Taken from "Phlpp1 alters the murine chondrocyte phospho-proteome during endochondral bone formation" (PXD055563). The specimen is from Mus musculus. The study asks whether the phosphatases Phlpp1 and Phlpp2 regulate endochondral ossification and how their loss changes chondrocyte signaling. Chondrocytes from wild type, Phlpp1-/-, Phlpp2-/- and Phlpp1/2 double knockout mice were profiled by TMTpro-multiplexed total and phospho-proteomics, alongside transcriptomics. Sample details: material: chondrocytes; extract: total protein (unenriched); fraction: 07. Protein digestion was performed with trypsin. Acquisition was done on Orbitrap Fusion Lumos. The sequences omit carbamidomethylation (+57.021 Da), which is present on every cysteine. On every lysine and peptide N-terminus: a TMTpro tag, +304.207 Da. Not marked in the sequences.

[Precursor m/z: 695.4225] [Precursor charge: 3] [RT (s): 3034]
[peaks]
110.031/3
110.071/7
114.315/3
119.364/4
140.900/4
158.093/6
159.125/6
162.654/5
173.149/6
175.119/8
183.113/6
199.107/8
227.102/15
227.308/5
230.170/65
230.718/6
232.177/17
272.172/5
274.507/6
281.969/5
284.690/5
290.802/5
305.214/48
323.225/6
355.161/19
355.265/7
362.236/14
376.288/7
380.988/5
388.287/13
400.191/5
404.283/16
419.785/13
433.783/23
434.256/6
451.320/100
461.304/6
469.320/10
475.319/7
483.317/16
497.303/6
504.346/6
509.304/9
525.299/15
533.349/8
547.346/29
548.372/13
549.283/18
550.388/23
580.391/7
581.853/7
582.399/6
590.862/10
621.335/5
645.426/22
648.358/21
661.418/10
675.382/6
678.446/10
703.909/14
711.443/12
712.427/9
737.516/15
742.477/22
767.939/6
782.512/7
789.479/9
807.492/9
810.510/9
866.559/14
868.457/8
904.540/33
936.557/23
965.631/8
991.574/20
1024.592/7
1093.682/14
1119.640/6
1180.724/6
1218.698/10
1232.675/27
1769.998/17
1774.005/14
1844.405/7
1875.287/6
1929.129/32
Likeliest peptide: KEVQSPEQVK - near certain
Molecular formula: C74[13C]21H161N17[15N]6O27
Monoisotopic mass: 2083.2459 Da
Intensity explained: 41%
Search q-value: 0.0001
Protein's organism: Mus musculus
Neutral mass: 2083.246 Da
Assigned peaks: 305.214 is cleaved tag, 355.161 is PEQ internal, 433.783 is b2^2, 451.320 is y1, 483.317 is b3^2, 547.346 is b4^2, 550.388 is y2, 581.853 is b5-H2O^2, 590.862 is b5^2, 661.418 is y3-NH3, 678.446 is y3, 703.909 is b7^2, 737.516 is b1, 767.939 is b8^2, 789.479 is y4-H2O, 807.492 is y4, 866.559 is b2, 904.540 is y5, 965.631 is b3, 991.574 is y6, 1093.682 is b4, 1119.640 is y7, 1180.724 is b5, 1218.698 is y8